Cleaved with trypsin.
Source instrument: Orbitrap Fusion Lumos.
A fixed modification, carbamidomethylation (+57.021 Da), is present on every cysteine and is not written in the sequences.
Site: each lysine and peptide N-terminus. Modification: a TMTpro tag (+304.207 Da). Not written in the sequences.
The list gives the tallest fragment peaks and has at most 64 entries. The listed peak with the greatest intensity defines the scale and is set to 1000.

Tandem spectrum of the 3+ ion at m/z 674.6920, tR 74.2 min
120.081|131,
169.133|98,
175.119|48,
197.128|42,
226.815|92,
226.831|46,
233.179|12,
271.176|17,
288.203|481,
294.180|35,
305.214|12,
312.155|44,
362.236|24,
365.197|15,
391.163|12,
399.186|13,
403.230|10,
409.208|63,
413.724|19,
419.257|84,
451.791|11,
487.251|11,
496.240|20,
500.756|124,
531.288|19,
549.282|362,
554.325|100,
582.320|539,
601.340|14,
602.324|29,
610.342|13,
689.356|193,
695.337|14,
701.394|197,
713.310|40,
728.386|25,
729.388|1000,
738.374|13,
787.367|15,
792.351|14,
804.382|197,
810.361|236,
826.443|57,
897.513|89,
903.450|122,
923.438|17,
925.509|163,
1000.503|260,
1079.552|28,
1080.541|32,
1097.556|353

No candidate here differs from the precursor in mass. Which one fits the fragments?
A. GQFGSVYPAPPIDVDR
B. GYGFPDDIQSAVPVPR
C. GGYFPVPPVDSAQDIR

C (GGYFPVPPVDSAQDIR).

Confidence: 99%
Ion assignments: immonium F 120.08, internal PV-CO 169.13, y1 175.12, internal PV 197.13, y2-NH3 271.18, y2 288.20, internal PVP 294.18, intact tag 305.21, internal PVD 312.16, b1 362.24, internal PVDS 399.19, y3 403.23, internal PPVD 409.21, b2 419.26, internal PPVDS 496.24, y9²⁺ 500.76, y4 531.29, y10²⁺ 549.28, a3 554.33, b3 582.32, y5 602.32, y6 689.36, a4 701.39, b4 729.39, y7 804.38, b5 826.44, a6 897.51, y8 903.45, b6 925.51, y9 1000.50, y10-H2O 1079.55, y10 1097.56